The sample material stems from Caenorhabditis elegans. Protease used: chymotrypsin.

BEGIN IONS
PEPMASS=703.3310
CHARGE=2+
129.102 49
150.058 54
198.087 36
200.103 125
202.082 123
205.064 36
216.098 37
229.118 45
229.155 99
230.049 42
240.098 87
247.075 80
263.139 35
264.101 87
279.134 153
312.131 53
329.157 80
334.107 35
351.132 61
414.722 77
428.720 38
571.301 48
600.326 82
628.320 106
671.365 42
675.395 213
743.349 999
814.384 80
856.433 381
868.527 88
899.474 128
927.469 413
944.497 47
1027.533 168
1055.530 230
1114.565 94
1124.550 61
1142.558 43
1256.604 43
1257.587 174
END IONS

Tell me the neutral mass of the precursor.
Result 1404.647 Da; calc: (m/z − 1.00728) × 2.

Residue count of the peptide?
Number of residues: 12.

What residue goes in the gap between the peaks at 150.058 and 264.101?
Between the peaks lies a gap of 114.043, matching asparagine (N), for which the residue mass is 114.043.

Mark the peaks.
* 150.058 = y1 +M
* 264.101 = y2 +N
* 351.132 = y3 +S
* 329.157 = b3 +GDR
* 628.320 = b5 +WL
* 743.349 = b6 +D
* 856.433 = b7 +I
* 428.720 = b7++
* 927.469 = b8 +A
* 1055.530 = b9 +Q
* 1142.558 = b10 +S
* 1256.604 = b11 +N
* 247.075 = y2-NH3
* 334.107 = y3-NH3
* 312.131 = b3-NH3
* 1124.550 = b10-H2O
* 600.326 = a5
* 899.474 = a8
* 1027.533 = a9
* 1114.565 = a10
* 198.087 = QS-H2O internal
* 200.103 = AQ internal
* 202.082 = SN internal
* 216.098 = QS internal
* 229.118 = LD internal
* 571.301 = DRWL internal

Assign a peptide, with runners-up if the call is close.
#1 GDRWLDIAQSNM: very high, 99%